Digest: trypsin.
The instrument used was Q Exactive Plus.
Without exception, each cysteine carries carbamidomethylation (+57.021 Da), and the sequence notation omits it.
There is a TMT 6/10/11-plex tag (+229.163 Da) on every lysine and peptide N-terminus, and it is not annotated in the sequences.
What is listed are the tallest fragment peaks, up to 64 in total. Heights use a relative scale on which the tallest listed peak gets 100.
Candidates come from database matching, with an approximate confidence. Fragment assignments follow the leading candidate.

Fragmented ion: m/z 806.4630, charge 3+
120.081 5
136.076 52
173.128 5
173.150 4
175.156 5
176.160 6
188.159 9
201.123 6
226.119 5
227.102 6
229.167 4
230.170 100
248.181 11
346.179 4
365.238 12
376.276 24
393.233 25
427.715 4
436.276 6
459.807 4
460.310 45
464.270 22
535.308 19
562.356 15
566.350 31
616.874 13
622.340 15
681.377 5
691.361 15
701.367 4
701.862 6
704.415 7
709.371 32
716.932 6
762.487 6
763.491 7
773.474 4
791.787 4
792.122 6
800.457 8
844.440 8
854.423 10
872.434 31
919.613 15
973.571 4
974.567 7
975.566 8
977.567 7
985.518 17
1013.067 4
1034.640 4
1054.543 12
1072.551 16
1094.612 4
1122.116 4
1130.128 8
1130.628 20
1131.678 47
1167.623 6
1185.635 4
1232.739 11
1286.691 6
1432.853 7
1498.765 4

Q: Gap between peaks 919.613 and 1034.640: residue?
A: With a residue mass of 115.027, aspartate (D) matches the gap of 115.027.

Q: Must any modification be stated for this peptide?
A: No, there is none to report.

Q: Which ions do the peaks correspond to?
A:
y1 +K	376.28
y2 +W	562.36
y3 +K	919.61
y3^2	460.31
y4 +D	1034.64
y5^2 +P	566.35
y6 +T	1232.74
y6^2	616.87
y8 +SL	1432.85
y8^2	716.93
y9^2 +L	773.47
y14^2	1013.07
b1 +Y	393.23
b2 +A	464.27
b3 +A	535.31
b4 +S	622.34
b5 +S	709.37
b6 +Y	872.43
b7 +L	985.52
b8 +S	1072.55
b9 +L	1185.64
b10 +T	1286.69
b12 +PD	1498.77
b5-H2O	691.36
b6-H2O	854.42
b8-H2O	1054.54
b9-H2O	1167.62
a1	365.24
a2	436.28
a5	681.38
a6	844.44
prec-H2O^3	800.46
internal LS-CO	173.13
internal LS	201.12
Y immonium	136.08
tag ion	230.17

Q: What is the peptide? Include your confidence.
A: YAASSYLSLTPDKWK
ID confidence: confident, 99%

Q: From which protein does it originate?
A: Ig-like domain-containing protein (A0A8C0SZ77), residues 66 to 80 (shared; other genes: 14).

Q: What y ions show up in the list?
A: y1, y2, y3, y4, y5, y6, y8, y9 and y14.

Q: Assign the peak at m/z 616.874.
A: That's y6^2 at m/z 616.874, in other words the last 6 residues (TPDKWK), charge 2+.